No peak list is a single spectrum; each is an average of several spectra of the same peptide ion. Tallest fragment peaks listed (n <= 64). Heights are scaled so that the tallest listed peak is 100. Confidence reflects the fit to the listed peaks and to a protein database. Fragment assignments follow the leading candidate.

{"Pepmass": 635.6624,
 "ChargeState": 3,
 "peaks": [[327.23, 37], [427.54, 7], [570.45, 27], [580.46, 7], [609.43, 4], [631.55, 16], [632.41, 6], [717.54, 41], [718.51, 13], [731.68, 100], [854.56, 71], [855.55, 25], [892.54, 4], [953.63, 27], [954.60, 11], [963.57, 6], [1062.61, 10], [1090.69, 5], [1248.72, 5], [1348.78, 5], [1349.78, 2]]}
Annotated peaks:
570.45	y6+
717.54	y7+
854.56	y8+
953.63	y9+
1090.69	y10+
631.55	y12++
1348.78	y13+
731.68	y14++
327.23	b4-H2O+
718.51	y7+ M+1
855.55	y8+ M+1
954.60	y9+ M+1
1349.78	y13+ M+1
Proposed sequence: DAASVLSNGHVHFAVPAGR
Confidence: 0.90
Share of listed intensity explained: 89%
Bonds covered: 8 of 18
Order taken from the database: D1-V5, N8-G9, A14-R19

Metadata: Species sampled: Zea mays. Peptides were fragmented with HCD. Fragment masses are of low resolution, good to about 0.5 m/z.